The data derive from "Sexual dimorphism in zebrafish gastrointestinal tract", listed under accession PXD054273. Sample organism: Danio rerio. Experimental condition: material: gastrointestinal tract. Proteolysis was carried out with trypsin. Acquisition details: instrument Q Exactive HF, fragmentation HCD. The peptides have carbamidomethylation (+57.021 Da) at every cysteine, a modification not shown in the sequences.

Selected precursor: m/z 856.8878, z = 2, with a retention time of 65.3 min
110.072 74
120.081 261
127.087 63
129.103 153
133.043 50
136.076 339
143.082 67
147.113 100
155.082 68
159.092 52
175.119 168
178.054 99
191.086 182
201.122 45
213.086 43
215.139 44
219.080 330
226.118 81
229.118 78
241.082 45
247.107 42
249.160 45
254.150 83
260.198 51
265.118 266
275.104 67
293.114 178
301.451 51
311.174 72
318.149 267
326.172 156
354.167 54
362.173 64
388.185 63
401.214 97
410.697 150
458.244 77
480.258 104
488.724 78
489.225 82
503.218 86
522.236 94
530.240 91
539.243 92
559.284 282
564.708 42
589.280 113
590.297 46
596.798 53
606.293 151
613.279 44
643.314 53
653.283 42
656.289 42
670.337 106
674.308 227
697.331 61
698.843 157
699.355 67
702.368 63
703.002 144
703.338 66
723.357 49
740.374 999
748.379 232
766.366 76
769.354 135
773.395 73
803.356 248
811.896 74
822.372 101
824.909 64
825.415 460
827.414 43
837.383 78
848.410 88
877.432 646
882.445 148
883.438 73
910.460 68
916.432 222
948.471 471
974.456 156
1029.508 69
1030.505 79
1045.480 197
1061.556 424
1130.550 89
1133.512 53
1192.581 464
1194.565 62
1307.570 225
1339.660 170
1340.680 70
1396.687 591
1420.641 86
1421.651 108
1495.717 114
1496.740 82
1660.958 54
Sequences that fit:
- EYLDFELEN(+0.98)GTPER, firm
Molecular formula: C75H109N17O29
Calculated monoisotopic mass: 1711.7577 Da
Error: +1.9 ppm
Share of listed intensity explained: 23%
Backbone bonds with an ion: 9 of 13
Source protein: Pre-mRNA-processing factor 39 (prpf39, Q1JPZ7)
Residues: 433-446
Taxon: Danio rerio
Precursor neutral mass: 1711.761 Da
Peak labels: 120.081: immonium F, 136.076: immonium Y, 175.119: y1, 265.118: a2, 275.104: b2-18, 293.114: b2, 388.185: b3-18, 401.214: y3, 503.218: b4-18, 559.284: y5, 656.289: y6-18, 674.308: y6, 803.356: y7, 916.432: y8, 1045.480: y9, 1307.570: y11, 1420.641: y12, 1421.651: y12 iso1